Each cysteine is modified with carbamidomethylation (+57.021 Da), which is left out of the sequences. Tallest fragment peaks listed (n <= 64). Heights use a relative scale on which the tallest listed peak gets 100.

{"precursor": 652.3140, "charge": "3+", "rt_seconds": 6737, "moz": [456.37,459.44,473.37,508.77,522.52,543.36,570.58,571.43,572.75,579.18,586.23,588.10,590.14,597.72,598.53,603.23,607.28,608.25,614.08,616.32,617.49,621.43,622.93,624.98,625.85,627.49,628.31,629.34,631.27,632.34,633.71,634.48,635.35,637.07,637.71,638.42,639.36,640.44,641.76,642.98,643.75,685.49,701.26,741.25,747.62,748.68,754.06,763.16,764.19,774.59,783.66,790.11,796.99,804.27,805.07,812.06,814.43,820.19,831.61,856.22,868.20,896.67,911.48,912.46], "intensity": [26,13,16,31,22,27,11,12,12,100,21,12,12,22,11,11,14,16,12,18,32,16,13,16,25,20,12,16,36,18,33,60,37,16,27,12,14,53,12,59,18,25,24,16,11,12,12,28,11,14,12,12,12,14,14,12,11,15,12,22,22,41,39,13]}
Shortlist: {"YGPIVDVYVPLDFYTR, carrying a calcium ion in place of two protons (+37.947 Da) at an undetermined site": "90%"}
Source protein: Serine and arginine rich splicing factor 10 (Srsf10, A0A8I6A795); Residues: 33-48; Observed mass: 1953.920 Da
Assigned peaks: y4 586.23; y5 701.26; y6 814.43; y7 911.48; y10++ 637.07; y15++ 896.67; b8++ 473.37; b10++ 571.43; b12++ 685.49; y7 iso1 912.46

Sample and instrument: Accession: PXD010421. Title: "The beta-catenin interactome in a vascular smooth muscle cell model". This one is from Rattus norvegicus. Conditions of this sample: strain: A10 (ATCC CRL-1476); material: aortic vascular smooth muscle cells; medium: high glucose DMEM with 10% fetal bovine serum; treatment: anti-beta-catenin antibody pull-down; extract: immunoprecipitate eluate. Protein digestion was performed with trypsin. The peptide ions were fragmented by CID; the mass spectrometer was LTQ Orbitrap Elite. MS2 resolution: low (0.5 m/z tolerance).